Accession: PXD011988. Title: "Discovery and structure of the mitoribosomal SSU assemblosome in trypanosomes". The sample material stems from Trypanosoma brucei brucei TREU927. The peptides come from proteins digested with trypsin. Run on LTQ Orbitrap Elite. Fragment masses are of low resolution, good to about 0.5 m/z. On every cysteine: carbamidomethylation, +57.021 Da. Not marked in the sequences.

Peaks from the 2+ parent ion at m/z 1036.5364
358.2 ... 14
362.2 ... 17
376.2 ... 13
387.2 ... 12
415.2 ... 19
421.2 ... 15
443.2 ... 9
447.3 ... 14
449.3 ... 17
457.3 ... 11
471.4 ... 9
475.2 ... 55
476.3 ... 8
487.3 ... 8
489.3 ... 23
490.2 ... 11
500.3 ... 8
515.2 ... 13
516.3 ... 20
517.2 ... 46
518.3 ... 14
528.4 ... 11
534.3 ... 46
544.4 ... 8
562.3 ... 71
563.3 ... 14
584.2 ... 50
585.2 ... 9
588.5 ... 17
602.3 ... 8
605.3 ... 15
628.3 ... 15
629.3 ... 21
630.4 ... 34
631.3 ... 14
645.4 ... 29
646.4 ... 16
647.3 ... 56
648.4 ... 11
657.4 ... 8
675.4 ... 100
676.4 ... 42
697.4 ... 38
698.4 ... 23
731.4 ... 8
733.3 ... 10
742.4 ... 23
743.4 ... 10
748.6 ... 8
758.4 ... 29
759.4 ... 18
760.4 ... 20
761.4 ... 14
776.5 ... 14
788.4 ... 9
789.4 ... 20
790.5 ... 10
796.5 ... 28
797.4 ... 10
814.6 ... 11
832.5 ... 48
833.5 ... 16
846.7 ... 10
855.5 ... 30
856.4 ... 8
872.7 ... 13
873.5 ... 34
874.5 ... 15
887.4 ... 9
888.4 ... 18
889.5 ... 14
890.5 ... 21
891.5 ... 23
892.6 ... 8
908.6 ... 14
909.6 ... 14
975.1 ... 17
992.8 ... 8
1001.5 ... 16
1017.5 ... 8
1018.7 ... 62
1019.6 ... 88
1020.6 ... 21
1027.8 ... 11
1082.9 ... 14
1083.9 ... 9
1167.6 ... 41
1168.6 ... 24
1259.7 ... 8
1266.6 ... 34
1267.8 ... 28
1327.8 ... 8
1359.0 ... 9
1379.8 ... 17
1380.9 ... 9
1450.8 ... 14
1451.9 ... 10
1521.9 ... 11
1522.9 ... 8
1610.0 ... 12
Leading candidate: QFGSMAALVEELVIHASNR
Conf.: confident
Could also be: none found
PTMs: none
Calculated mass: 2071.0521 Da
Mass error: +3.0 ppm
Cleavages seen: 11 of 18
Protein match: Manganese/iron superoxide dismutase C-terminal domain-containing protein (Tb04.26G5.610, Q585I1)
Precursor neutral mass: 2071.058 Da
Order taken from the database: Q1-M5, S17-R19
Matched peaks: 675.4 = b7-H2O; 584.2 = y5; 534.3 = b5-NH3; 676.4 = b7-H2O 13C; 1167.6 = y10; 697.4 = y6; 1266.6 = y11; 1267.8 = y11 13C; 796.5 = y7; 1168.6 = y10 13C; 789.4 = b8-NH3; 888.4 = b9-NH3; 1379.8 = y12; 605.3 = b6-NH3; 1450.8 = y13; 909.6 = y8; 447.3 = y4; 376.2 = y3; 1027.8 = parent-H2O++; 1521.9 = y14; 1451.9 = y13 13C; 797.4 = y7 13C; 790.5 = b8-NH3 13C; 887.4 = b9-H2O; 585.2 = y5 13C; 788.4 = b8-H2O; 1380.9 = y12 13C; 1522.9 = y14 13C; 1259.7 = b12-NH3